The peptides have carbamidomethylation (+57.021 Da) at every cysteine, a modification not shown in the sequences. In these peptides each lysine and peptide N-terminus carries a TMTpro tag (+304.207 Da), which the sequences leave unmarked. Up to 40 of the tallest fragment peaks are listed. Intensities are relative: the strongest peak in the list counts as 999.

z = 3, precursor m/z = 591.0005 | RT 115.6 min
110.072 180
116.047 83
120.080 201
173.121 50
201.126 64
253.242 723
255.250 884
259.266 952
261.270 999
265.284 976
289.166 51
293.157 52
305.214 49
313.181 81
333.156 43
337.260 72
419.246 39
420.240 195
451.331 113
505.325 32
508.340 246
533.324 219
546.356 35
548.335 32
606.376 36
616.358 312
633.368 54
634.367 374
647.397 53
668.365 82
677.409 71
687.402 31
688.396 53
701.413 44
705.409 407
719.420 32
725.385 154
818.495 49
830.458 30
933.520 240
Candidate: DITALDLGCGK
Assignment confidence: 99%
Runners-up: none
PTMs: only the fixed ones
Error: -2.6 ppm
Share of listed intensity explained: 30%
Bonds covered: 9 of 10
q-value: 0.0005
Residues whose order the peaks leave open: G10-K11
Fragment annotation:
508.340	y2 +GK
668.365	y3 +C
725.385	y4 +G
420.240	b1 +D
533.324	b2 +I
634.367	b3 +T
705.409	b4 +A
818.495	b5 +L
933.520	b6 +D
616.358	b3-H2O
687.402	b4-H2O
505.325	a2
606.376	a3
677.409	a4
305.214	intact tag

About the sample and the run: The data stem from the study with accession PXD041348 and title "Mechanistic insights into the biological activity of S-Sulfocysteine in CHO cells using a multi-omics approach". Sample: Cricetulus griseus. Experimental condition: run type: fraction series; strain: CHO-K1 GS; material: cells; extract: tryptic peptides, high pH reversed-phase fraction; fraction: fraction 3. Digestion protease: trypsin. Recorded on timsTOF Pro.